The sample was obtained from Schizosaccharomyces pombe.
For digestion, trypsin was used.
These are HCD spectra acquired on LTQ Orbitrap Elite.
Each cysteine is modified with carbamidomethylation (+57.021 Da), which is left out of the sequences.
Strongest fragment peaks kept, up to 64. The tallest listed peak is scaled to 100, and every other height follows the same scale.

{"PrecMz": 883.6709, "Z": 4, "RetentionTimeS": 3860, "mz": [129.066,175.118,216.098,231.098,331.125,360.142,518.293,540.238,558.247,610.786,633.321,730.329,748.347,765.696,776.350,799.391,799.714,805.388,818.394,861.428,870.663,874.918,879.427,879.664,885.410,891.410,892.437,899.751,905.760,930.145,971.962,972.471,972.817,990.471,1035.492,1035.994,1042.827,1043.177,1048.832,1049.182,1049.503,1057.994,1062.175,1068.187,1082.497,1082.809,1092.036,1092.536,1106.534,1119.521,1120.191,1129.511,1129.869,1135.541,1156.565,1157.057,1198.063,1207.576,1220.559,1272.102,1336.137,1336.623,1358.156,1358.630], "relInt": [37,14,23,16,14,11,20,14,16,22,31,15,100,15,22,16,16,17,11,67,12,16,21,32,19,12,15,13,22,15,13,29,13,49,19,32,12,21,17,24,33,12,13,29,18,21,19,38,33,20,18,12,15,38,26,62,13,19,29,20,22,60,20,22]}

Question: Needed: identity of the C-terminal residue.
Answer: R = arginine.

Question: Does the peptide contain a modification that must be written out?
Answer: Negative.

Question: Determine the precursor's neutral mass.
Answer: Applying (m/z − 1.00728) × 4 yields 3530.654 Da.

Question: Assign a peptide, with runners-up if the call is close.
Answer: GASDGGLFIPHSPNRFPGFDIETEELDDETLR
Certainty: 99%

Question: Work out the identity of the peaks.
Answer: 748.35 is y6; 861.43 is y7; 1157.06 is b22++ M+1; 990.47 is y8; 1092.54 is b21++ M+1; 129.07 is b2; 1035.99 is b20++ M+1; 633.32 is y5; 1220.56 is y10; 972.47 is y8-H2O; 1156.57 is b22++; 216.10 is b3; 610.79 is y10++; 1336.14 is b25++; 879.43 is p-NH3++++; 1119.52 is y9; 518.29 is y4; 1092.04 is b21++; 1035.49 is b20++; 1082.50 is y18-H2O++; 1048.83 is y27+++; 231.10 is ET internal; 558.25 is b7; 730.33 is y6-H2O; 175.12 is y1; 331.13 is b4; 540.24 is b7-H2O; 1198.06 is b23-H2O++; 891.41 is y15++; 360.14 is ETE internal; 818.39 is b9

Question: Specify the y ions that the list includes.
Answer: y1, y4, y5, y6, y7, y8, y9, y10, y15 and y27.